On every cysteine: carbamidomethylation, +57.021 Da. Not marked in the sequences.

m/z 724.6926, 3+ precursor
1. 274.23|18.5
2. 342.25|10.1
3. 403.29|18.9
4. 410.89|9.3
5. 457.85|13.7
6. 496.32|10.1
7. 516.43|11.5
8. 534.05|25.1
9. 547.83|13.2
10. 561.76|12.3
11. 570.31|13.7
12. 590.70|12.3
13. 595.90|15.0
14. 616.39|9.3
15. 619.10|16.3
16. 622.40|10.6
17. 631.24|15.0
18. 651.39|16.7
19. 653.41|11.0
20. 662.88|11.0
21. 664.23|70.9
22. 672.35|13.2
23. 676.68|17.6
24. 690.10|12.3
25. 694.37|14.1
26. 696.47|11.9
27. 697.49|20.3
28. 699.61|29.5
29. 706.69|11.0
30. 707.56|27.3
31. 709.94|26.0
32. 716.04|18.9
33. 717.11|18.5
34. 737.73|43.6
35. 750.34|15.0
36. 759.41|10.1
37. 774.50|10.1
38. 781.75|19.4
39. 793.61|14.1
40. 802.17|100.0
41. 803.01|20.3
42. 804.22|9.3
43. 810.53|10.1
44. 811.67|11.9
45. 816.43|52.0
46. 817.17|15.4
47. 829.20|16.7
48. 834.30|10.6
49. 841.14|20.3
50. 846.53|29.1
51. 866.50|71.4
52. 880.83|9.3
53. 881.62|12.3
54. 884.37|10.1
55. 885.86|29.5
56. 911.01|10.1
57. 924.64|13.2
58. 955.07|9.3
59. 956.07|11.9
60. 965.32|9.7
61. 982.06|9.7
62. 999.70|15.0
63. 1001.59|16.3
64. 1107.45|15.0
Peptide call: [Gln->pyro-Glu]-QTEVEEFFLHLGQDIEVR
Match confidence: very high
Modifications: cyclisation to pyroglutamate on the N-terminus; Error: +1.1 ppm; Bond coverage: 14 of 17; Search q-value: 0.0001; Protein's organism: Trypanosoma brucei; Residues the ladder does not order: Q1-E3, F8-L9
Assigned peaks:
y2 274.23
b3 342.25
y3 403.29
y4 516.43
y9++ 534.05
b5 570.31
b10++ 622.40
y5 631.24
y11++ 664.23
b12++ 707.56
y12++ 737.73
y6 759.41
y13++ 802.17
y7 816.43
b14++ 829.20
y14++ 866.50
b17++ 999.70

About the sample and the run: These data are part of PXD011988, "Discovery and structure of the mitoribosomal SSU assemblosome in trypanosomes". Species: Trypanosoma brucei brucei TREU927. The sample: strain: TREU927; material: affinity-purified mitoribosomal small subunit assembly intermediate. The protease here was trypsin. Spectra were acquired on LTQ Orbitrap Elite. Fragments were measured at unit resolution, so match them within 0.5 m/z.